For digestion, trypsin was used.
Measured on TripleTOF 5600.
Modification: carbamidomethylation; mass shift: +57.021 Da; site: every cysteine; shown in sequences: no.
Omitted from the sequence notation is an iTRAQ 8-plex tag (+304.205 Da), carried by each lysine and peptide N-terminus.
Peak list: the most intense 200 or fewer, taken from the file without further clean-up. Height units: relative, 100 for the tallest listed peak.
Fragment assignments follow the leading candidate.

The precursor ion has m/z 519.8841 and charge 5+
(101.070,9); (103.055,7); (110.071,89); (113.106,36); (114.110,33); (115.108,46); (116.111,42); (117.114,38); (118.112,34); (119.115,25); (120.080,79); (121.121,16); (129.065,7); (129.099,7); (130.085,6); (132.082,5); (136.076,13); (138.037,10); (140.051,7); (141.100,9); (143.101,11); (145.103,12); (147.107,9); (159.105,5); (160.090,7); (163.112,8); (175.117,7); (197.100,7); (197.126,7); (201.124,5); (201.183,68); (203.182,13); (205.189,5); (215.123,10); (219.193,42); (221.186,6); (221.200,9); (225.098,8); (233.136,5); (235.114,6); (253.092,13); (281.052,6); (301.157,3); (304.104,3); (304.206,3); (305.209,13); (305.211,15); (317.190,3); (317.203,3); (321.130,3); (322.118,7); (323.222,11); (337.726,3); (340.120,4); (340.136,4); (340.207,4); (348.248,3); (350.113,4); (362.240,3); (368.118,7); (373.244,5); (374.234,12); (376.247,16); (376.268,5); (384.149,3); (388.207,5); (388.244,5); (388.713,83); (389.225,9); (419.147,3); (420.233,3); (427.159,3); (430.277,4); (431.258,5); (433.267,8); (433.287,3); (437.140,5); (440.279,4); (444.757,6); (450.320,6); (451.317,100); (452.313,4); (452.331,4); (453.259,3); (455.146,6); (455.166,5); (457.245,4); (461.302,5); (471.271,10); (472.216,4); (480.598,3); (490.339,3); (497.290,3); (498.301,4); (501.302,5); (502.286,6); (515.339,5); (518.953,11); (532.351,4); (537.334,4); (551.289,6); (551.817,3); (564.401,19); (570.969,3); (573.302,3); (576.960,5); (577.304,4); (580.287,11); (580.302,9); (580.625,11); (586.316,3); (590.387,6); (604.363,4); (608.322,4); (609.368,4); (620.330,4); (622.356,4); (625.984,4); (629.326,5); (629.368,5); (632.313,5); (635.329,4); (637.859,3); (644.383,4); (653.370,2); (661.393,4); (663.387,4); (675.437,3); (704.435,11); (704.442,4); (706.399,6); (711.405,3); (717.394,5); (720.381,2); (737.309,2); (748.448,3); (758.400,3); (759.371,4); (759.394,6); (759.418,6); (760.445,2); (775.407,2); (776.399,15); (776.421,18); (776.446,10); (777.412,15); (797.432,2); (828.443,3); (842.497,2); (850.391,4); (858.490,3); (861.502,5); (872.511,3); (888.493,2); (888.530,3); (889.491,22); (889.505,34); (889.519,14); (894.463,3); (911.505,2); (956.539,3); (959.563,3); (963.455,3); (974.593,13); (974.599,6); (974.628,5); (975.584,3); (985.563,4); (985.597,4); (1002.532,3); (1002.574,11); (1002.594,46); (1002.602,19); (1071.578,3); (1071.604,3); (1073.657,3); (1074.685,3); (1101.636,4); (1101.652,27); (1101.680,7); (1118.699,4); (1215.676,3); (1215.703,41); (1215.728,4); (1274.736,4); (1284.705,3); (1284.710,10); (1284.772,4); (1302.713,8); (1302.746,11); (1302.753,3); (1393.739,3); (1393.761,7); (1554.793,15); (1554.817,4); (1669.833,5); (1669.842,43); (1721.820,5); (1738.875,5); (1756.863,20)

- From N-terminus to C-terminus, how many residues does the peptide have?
  17 residues in total.

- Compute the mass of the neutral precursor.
  The calculation (m/z − 1.00728) × 5 returns 2594.384 Da.

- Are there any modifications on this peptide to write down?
  The answer is no.

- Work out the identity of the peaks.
  y1 at 451.317, y2 at 564.401, b1 at 376.247, b2 at 532.351, b3 at 661.393, b4 at 776.421, b4^2 at 388.713, b5 at 889.505, b6 at 1002.594, b7 at 1101.652, b8 at 1215.703, b9 at 1302.746, b10^3 at 480.598, b11 at 1554.793, b12 at 1669.842, b13 at 1756.863, b14^3 at 635.329, y3-17 at 675.437, b4-18 at 758.400, b4-17 at 759.394, b6-17 at 985.563, b9-18 at 1284.710, b10-18^2 at 711.405, b13-18 at 1738.875, a1 at 348.248, a6 at 974.593, a7 at 1073.657, a9 at 1274.736, internal-SH at 225.098, internal-HD at 253.092, internal-HDD at 368.118, immonium Q at 101.070, immonium H at 110.071, whole tag at 305.211, tag reporter at 113.106, tag reporter at 114.110, tag reporter at 115.108, tag reporter at 116.111, tag reporter at 117.114, tag reporter at 118.112, tag reporter at 119.115, tag reporter at 121.121

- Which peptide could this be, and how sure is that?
  #1 AREDIIVNSHDDSFQIK [99%]

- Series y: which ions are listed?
  y1 and y2.

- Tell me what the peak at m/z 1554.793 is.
  Peak at m/z 1554.793, assigned b11: the first 11 residues (AREDIIVNSHD), charge 1+.

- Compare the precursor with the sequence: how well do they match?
  The deviation from the calculated m/z of 519.8856 is -2.8 ppm.